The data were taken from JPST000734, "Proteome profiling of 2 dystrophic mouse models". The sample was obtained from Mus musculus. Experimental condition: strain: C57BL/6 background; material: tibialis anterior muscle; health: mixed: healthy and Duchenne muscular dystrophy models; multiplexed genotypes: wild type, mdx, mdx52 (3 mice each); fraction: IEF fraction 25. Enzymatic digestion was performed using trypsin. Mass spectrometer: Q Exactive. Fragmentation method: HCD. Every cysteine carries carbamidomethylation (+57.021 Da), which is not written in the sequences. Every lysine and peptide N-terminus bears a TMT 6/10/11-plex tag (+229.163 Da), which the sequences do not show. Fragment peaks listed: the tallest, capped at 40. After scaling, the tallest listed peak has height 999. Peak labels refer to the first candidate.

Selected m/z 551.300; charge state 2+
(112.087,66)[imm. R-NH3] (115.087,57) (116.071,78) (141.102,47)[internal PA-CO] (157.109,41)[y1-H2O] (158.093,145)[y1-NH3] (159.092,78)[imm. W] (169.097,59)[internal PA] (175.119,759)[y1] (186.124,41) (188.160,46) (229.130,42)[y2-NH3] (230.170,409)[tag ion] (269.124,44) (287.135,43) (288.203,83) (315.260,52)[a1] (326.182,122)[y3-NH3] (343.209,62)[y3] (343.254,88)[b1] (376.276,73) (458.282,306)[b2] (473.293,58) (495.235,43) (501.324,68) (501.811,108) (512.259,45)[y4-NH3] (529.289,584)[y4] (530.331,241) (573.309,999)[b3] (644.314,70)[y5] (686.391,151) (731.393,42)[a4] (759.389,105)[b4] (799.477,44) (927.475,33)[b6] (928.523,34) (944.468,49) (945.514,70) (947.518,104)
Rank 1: LDDWPAR
ID confidence: confident, 98%
Modifications: only the fixed ones | Intensity explained: 74% | Bond coverage: 5 of 6 | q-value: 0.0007 | Protein's organism: Mus musculus | Neutral mass: 1100.585 Da